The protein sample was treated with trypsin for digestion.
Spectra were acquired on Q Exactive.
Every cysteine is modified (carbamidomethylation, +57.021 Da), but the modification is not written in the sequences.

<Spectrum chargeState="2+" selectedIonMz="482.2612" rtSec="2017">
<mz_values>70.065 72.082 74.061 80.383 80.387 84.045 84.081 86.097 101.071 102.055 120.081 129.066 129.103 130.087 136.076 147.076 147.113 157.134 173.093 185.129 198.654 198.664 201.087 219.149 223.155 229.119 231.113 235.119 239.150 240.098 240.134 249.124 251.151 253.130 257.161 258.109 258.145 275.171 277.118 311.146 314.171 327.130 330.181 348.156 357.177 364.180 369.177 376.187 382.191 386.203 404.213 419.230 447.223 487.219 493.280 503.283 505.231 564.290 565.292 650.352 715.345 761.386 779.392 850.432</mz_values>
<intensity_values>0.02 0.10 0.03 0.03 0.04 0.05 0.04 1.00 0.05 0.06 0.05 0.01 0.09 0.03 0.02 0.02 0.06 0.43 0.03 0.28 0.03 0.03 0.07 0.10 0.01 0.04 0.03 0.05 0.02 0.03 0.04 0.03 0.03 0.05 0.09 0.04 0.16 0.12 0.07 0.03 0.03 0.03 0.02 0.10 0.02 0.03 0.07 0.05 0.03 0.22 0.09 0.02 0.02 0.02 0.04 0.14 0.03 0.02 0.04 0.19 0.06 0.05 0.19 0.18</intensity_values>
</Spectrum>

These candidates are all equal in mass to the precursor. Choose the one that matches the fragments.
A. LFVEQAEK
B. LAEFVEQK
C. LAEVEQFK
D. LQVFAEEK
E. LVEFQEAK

Answer: B
How many b and y ions does each candidate match? 2 for A, 9 for B, 6 for C, 2 for D and 3 for E.

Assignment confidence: secure
Labelled peaks: 147.113 is y_1, 275.171 is y_2, 404.213 is y_3, 503.283 is y_4, 650.352 is y_5, 779.392 is y_6, 850.432 is y_7, 185.129 is b_2, 314.171 is b_3, 129.103 is y_1-H2O, 130.087 is y_1-NH3, 257.161 is y_2-H2O, 258.145 is y_2-NH3, 386.203 is y_3-H2O, 761.386 is y_6-H2O, 157.134 is a_2, 173.093 is int. AE-CO, 201.087 is int. AE, 229.119 is int. VE, 240.098 is int. EQ-H2O, 249.124 is int. EF-CO, 258.109 is int. EQ, 277.118 is int. EF, 348.156 is int. AEF, 357.177 is int. VEQ, 376.187 is int. EFV, 447.223 is int. AEFV, 505.231 is int. EFVE, 72.082 is Imm-V, 84.045 is Imm-E-H2O, 84.081 is Imm-K-NH3, 86.097 is Imm-L/I, 101.071 is Imm-Q, 102.055 is Imm-E, 120.081 is Imm-F